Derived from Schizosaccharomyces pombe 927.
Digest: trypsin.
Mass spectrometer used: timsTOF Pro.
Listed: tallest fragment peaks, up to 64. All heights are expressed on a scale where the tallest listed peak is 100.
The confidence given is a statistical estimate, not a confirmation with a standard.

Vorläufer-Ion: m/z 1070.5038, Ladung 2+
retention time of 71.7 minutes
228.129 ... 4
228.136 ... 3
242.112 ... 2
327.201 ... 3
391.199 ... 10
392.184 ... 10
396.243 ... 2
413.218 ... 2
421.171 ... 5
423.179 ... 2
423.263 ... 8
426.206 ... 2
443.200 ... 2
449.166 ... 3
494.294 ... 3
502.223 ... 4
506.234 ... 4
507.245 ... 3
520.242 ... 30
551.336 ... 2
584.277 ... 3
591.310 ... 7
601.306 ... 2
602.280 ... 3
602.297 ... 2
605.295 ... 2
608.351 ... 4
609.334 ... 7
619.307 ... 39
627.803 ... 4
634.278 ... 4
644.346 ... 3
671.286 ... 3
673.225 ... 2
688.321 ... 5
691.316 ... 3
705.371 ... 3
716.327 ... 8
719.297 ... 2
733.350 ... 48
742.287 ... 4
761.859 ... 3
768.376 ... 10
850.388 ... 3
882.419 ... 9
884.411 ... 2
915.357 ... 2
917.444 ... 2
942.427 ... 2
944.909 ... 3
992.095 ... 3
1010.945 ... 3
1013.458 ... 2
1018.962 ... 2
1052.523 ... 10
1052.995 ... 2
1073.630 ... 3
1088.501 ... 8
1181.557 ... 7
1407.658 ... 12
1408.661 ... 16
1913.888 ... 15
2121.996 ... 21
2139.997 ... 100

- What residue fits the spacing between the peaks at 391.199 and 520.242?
  Peak-to-peak difference 129.043; matches glutamate (E), residue mass 129.043.

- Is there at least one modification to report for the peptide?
  Yes. Present: carbamidomethylation on C13.

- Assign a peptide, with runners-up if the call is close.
  VQYEVNPEEGLNC[+57.0215]GGAYLK (confidence 0.99)

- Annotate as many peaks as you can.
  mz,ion
228.136,b2
391.199,b3
392.184,internal YEV
421.171,internal QYE
423.263,y3
494.294,y4
502.223,b4-H2O
520.242,b4
591.310,y6-NH3
601.306,b5-H2O
602.280,b5-NH3
608.351,y6
619.307,b5
716.327,b6-NH3
733.350,b6
768.376,y7
882.419,y8
942.427,b8-NH3
1052.523,y10
1088.501,b9
1181.557,y11
1407.658,y13
1408.661,y13 M+1
2139.997,prec

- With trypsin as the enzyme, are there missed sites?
  No missed sites.

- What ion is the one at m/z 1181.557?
  Identity of m/z 1181.557: y11 - the last 11 residues (EGLNCGGAYLK), charge 1+.

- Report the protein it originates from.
  Calnexin homolog (cal1, P36581), residues 120 to 138.